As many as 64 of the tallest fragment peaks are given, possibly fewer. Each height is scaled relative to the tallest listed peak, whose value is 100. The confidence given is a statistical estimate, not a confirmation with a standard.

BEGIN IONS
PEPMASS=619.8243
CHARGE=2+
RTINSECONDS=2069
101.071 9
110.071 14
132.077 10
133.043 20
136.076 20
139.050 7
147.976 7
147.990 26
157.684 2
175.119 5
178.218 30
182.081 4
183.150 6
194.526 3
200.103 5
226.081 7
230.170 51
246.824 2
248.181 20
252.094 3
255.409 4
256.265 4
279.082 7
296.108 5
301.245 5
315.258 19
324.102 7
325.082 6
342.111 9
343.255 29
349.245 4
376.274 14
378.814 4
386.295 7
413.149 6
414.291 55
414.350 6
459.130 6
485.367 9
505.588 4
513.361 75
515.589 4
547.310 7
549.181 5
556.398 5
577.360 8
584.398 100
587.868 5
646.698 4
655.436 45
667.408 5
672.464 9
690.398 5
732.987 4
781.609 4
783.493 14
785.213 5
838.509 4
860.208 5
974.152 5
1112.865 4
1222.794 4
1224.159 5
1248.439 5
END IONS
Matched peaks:
y1 182.081
y2 342.111
b1 343.255
b2 414.291
b3 513.361
b4 584.398
b5 655.436
b6 783.493
y2-H2O 324.102
a1 315.258
a2 386.295
a3 485.367
a4 556.398
int. AQ 200.103
Imm-Q 101.071
Imm-C(cam) 133.043
Imm-Y 136.076
intact tag 230.170
Rank 1: [+229.1629]-IAVAAQNC[+57.0215]Y, probability 99%
Molecular formula: C51[13C]4H88N13[15N]O16S
Calculated monoisotopic mass: 1237.6328 Da
Share of listed intensity explained: 60%
Backbone bonds with an ion: 8 of 8
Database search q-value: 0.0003
From protein: Triosephosphate isomerase (Tpi1, P17751)
Protein's organism: Mus musculus
Specificity: one end was not made by the enzyme

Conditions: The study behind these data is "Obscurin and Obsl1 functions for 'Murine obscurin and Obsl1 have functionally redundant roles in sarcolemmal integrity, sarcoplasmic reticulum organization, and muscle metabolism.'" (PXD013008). The sample comes from Mus musculus. Recorded for this sample: run type: fraction series; material: soleus muscle. Proteolytic enzyme: trypsin. Acquired on LTQ Orbitrap Elite with HCD.